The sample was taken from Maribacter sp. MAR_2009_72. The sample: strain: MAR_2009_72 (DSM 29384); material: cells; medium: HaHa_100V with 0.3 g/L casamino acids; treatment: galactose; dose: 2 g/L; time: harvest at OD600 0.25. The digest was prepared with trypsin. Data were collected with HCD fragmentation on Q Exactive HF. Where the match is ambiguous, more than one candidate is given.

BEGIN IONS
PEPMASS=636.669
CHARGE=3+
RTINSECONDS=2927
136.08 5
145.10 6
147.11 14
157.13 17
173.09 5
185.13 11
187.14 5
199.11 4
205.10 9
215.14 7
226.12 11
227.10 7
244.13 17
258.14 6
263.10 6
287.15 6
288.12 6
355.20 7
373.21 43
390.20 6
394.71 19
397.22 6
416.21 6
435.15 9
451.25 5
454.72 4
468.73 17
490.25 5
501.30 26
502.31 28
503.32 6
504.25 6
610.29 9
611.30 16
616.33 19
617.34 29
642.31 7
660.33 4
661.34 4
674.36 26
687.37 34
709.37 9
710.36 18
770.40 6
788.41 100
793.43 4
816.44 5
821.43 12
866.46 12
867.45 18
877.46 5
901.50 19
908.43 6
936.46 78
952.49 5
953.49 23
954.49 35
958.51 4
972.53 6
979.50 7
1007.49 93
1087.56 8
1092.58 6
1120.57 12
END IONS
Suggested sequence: FRVVN(deam)GFDAITADKPEK
Est. probability: 99%
Formula: C86H134N22O27 | Calculated mass: 1906.9789 Da | Order not fixed by the main ion series: F1-V4, P15-E16
What each peak is: internal TA-28 = 145.10 | y1 = 147.11 | internal AI-28 = 157.13 | internal TA = 173.09 | internal AI = 185.13 | internal IT-28 = 187.14 | internal PE-28 = 199.11 | internal GF = 205.10 | internal IT = 215.14 | internal PE = 227.10 | internal DK = 244.13 | y2-18 = 258.14 | internal FD = 263.10 | b2-17 = 287.15 | internal TAD = 288.12 | y3-18 = 355.20 | y3 = 373.21 | y7^2 = 394.71 | internal TADK = 416.21 | internal N(deam)GFD = 435.15 | y8^2 = 451.25 | b8^2 = 468.73 | y4 = 501.30 | b4 = 502.31 | b9^2 = 504.25 | y5 = 616.33 | b5 = 617.34 | b6 = 674.36 | y6 = 687.37 | y7-18 = 770.40 | y7 = 788.41 | a7 = 793.43 | b7 = 821.43 | y8 = 901.50 | b8 = 936.46 | parent^2 = 954.49 | y9 = 972.53 | a9 = 979.50 | b9 = 1007.49 | y10 = 1087.56 | a10 = 1092.58 | b10 = 1120.57